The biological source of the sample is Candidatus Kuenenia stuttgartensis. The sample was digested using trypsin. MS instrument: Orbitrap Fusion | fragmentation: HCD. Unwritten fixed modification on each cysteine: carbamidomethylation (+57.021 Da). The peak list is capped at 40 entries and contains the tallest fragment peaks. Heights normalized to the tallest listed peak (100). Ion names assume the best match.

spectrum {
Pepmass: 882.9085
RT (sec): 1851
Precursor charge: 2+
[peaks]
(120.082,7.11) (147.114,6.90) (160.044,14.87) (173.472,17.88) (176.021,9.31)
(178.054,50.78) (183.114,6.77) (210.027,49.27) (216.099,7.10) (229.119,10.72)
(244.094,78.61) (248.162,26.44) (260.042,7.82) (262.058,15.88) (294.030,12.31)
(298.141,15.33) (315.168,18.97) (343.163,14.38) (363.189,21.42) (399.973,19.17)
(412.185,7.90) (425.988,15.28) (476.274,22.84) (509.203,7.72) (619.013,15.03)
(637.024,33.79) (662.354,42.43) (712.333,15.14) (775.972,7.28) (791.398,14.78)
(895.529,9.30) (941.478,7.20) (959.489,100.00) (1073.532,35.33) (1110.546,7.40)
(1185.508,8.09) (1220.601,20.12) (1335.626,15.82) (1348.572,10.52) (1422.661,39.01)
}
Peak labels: 959.489 [y8] | 244.094 [b3] | 662.354 [y5] | 1422.661 [y12] | 1073.532 [y9] | 248.162 [y2] | 476.274 [y4] | 363.189 [y3] | 1220.601 [y10] | 315.168 [a4] | 1335.626 [y11] | 298.141 [int(PAE)] | 712.333 [int(PAEWLD)] | 791.398 [y6] | 343.163 [b4] | 229.119 [int(EV)] | 412.185 [b5-H2O] | 941.478 [y8-H2O] | 120.082 [immonium F] | 216.099 [a3] | 147.114 [y1]
Sequence: GGEVSDFNPAEWLDTK
Estimated probability: 99%
Competing matches: nothing close
Chemical formula: C78H113N19O28
Calculated monoisotopic mass: 1763.8002 Da
Mass error: +1.2 ppm
Cleavages seen: 12 of 15
Protein: 3-oxoacyl-[acyl-carrier-protein] synthase 2 (fabF, Q1PYH6)
Measured neutral mass: 1763.802 Da